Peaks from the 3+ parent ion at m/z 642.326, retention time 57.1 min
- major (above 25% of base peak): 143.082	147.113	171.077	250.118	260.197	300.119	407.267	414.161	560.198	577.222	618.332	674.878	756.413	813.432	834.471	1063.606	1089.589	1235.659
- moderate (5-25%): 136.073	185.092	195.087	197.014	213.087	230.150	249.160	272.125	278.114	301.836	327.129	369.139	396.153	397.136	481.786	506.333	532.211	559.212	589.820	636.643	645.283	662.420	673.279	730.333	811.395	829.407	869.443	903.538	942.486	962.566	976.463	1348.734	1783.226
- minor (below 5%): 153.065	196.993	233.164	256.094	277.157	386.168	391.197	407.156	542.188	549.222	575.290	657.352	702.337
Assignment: (+26)-SGENYIGDTKGDGVVFLK
Est. probability: 80%
Other possibilities: none
Neutral mass: 1923.956 Da
Identified fragments: {"143.082": "a2", "147.113": "y1", "153.065": "b2-H2O", "171.077": "b2", "230.150": "TK internal", "249.160": "YI-CO internal", "250.118": "NY-CO internal", "260.197": "y2", "272.125": "a3", "277.157": "YI internal", "278.114": "NY internal", "300.119": "b3", "386.168": "a4", "391.197": "NYI internal", "396.153": "b4-H2O", "397.136": "b4-NH3", "407.156": "ENY internal", "407.267": "y3", "414.161": "b4", "481.786": "y9++", "506.333": "y4", "559.212": "b5-H2O", "560.198": "b5-NH3", "577.222": "b5", "589.820": "y11++", "618.332": "y12++", "636.643": "p-NH3+++", "662.420": "y6", "673.279": "b6-NH3", "674.878": "y13++", "756.413": "y14++", "813.432": "y15++", "834.471": "y8", "869.443": "y16-NH3++", "962.566": "y9", "1063.606": "y10", "1235.659": "y12", "1348.734": "y13"}

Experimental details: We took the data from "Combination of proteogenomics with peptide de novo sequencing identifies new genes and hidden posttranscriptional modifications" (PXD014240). The material is from Sordaria macrospora. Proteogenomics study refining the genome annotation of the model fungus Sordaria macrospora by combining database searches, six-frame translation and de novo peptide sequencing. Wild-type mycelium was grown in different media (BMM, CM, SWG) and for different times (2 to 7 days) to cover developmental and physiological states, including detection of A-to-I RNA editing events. Recorded for this sample: strain: R19027 (wild type); genotype: wild type; genome: PRJNA391581; material: mycelium; time: 7 days; medium: BMM liquid medium; method: trypsin digestion, pH 8. Protease: trypsin.